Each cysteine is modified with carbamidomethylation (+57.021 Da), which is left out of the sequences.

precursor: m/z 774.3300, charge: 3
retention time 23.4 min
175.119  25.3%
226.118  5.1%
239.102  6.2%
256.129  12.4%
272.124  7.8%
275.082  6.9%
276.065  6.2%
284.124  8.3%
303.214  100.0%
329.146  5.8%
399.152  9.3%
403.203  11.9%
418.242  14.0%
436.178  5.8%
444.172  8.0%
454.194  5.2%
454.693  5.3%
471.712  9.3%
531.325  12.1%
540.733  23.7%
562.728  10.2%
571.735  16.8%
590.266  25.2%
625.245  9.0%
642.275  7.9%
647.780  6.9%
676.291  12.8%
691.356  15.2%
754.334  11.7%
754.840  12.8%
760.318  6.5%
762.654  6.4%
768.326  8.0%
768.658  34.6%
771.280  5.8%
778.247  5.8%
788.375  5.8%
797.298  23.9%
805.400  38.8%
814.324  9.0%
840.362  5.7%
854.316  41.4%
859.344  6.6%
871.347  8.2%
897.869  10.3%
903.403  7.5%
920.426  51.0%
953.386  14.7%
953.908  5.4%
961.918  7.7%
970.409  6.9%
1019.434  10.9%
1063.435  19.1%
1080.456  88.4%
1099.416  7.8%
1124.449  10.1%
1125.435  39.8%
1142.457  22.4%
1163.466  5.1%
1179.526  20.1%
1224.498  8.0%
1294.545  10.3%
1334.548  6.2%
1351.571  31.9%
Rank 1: [Delta:H(2)C(2)]-QEDKDGDGVGDVCDNCIDKR (medium, 70%) / anything else (very low, 30%)
Neutral mass: 2319.968 Da
Fragment ions: y1 +R at 175.119, y2 +K at 303.214, y3 +D at 418.242, y4 +I at 531.325, y5 +C at 691.356, y6 +N at 805.400, y6^2+ at 403.203, y7 +D at 920.426, y8 +C at 1080.456, y8^2+ at 540.733, y9 +V at 1179.526, y9^2+ at 590.266, y10 +D at 1294.545, y10^2+ at 647.780, y11 +G at 1351.571, y11^2+ at 676.291, y13^2+ +GV at 754.334, y15^2+ +GD at 840.362, y16^2+ +D at 897.869, y17^2+ +K at 961.918, y18^2+ +D at 1019.434, b2 +[Delta:H(2)C(2)]-QE at 284.124, b3 +D at 399.152, b5 +KD at 642.275, b7 +GD at 814.324, b8 +G at 871.347, b8^2+ at 436.178, b9 +V at 970.409, b11 +GD at 1142.457, b11^2+ at 571.735, y6-17 at 788.375, y7-17 at 903.403, y8-17 at 1063.435, y11-17 at 1334.548, b5-17 at 625.245, b7-17 at 797.298, b8-17 at 854.316, b9-17 at 953.386, b11-18 at 1124.449, b11-17 at 1125.435, b11-18^2+ at 562.728, b12-17 at 1224.498, a2 at 256.129, prec-18^3+ at 768.326, prec-17^3+ at 768.658, int DGV at 272.124, int NC at 275.082, int CD at 276.065, int GDGV at 329.146, y13^2+ M+1 at 754.840

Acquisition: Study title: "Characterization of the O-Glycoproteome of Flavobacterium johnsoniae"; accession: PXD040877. Organism(s): Flavobacterium johnsoniae UW101. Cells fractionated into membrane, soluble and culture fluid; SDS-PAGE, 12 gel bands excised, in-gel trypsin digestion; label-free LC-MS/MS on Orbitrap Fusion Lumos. Enzyme: trypsin. Acquired on Orbitrap Fusion Lumos.